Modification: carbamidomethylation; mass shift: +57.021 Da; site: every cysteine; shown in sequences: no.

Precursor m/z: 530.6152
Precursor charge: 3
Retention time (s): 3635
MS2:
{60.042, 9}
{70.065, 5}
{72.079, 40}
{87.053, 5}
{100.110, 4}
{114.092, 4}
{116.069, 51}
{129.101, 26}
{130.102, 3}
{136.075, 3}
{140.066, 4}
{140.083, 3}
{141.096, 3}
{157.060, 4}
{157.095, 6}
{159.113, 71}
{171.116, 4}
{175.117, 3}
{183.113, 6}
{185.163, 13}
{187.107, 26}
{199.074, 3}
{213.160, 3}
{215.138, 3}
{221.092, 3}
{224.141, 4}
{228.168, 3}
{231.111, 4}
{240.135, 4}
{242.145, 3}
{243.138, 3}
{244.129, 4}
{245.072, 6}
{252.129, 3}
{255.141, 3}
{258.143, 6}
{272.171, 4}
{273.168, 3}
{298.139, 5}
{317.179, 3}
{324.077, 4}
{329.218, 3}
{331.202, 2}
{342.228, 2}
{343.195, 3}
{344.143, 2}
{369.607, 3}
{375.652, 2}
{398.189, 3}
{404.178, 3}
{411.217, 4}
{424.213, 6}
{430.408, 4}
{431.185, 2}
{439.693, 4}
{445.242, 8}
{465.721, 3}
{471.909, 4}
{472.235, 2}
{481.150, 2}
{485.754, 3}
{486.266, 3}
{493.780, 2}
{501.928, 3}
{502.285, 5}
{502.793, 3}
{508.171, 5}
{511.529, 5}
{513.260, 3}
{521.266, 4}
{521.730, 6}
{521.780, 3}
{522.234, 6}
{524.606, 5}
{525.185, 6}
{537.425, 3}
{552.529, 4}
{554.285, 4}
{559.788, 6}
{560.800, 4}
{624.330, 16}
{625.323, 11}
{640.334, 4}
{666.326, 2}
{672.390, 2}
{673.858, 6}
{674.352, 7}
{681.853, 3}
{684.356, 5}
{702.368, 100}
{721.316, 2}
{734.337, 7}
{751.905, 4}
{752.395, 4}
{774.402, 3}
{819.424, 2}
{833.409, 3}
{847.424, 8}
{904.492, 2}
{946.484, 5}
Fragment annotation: imm(P) (70.07); imm(V) (72.08); internal-VG-CO (129.10); internal-VG (157.10); a2 (159.11); y1 (175.12); b2 (187.11); b3 (244.13); y2-NH3 (255.14); y2 (272.17); b4 (343.20); internal-VED (344.14); b5 (472.24); y8-NH3++ (493.78); y8++ (502.29); parent-H2O+++ (524.61); y10++ (624.33); y11++ (673.86); y12++ (702.37); y13++ (751.91); y7 (904.49)
First choice: SVGVEDVTVFERPR (high, 99%)
Mods: none | Molecular formula: C69H112N20O23 | Mass error: +1.8 ppm | Intensity explained: 48% | Bonds covered: 9 of 13 | Species: Haloferax mediterranei | Measured neutral mass: 1588.824 Da | Order not fixed by the main ion series: T8-R12

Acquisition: Material from Haloferax mediterranei ATCC 33500 was analysed. Sample details: strain: R-4 (ATCC 33500); material: membrane fraction (detergent micelles); genotype: wild type; treatment: anaerobic with 50 mM nitrate (denitrifying); time: 6 days anaerobic incubation; medium: 20% salt water with 0.5% yeast extract; extract: Triton X-100 solubilised membrane proteins; method: reversed-phase peptide LC, positive ESI QTOF, Auto MS/MS. Proteins were digested with trypsin. Peptide fragmentation: CID.